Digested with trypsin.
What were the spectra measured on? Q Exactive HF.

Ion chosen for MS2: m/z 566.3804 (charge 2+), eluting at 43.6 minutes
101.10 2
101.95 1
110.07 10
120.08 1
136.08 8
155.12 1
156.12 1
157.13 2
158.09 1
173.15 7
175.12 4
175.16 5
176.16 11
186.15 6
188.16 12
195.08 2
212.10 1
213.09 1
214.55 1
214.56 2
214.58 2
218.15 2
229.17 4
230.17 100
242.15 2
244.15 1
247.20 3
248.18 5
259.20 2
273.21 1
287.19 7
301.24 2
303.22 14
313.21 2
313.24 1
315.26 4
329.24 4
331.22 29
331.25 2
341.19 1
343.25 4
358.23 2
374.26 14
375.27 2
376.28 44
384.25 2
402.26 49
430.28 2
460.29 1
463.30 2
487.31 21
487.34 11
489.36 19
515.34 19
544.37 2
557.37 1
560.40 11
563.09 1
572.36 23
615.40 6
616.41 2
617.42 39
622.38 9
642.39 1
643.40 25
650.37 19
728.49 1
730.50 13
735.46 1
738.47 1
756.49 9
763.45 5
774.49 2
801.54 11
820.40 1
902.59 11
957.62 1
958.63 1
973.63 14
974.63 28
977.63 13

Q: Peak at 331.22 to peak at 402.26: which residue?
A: A difference of 71.04 is observed; it matches alanine (A), residue mass 71.04.

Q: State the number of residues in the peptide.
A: 7 amino acid residues.

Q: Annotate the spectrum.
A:
* 376.28 = y1 +K[+229.1629]
* 489.36 = y2 +L
* 560.40 = y3 +A
* 617.42 = y4 +G
* 730.50 = y5 +I
* 801.54 = y6 +A
* 331.22 = b1 +[+229.1629]-T
* 402.26 = b2 +A
* 515.34 = b3 +I
* 572.36 = b4 +G
* 643.40 = b5 +A
* 756.49 = b6 +L
* 384.25 = b2-H2O
* 738.47 = b6-H2O
* 303.22 = a1
* 374.26 = a2
* 487.34 = a3
* 544.37 = a4
* 615.40 = a5
* 728.49 = a6
* 557.37 = precursor-H2O++
* 242.15 = int AIG
* 230.17 = tag ion

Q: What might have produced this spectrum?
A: [+229.1629]-TAIGALK[+229.1629] - firm, 99%

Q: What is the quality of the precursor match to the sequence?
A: The m/z should be 566.3787 in theory, so the error is +3.0 ppm.

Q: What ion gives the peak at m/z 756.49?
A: You are looking at b6 at m/z 756.49, which corresponds to the first 6 residues (TAIGAL), charge 1+.

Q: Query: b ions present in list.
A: b1, b2, b3, b4, b5 and b6.

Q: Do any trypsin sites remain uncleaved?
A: Zero.